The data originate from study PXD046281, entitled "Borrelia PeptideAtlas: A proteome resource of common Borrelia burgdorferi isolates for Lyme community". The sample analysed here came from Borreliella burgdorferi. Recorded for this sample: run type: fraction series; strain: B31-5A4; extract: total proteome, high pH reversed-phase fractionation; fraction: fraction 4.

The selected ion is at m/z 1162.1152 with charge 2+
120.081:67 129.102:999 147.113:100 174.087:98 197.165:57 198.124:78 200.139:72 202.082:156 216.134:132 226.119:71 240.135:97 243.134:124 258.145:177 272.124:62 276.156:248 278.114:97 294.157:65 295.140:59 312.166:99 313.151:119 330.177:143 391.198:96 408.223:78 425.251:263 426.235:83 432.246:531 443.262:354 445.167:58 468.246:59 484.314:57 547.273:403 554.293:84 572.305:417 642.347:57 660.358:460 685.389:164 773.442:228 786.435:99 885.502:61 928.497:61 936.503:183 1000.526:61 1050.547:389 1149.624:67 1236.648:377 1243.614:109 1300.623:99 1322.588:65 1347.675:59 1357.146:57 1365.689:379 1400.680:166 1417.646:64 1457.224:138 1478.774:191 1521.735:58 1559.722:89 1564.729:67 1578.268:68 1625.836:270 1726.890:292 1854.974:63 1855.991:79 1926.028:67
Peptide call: unknown
Measured neutral mass: 2322.216 Da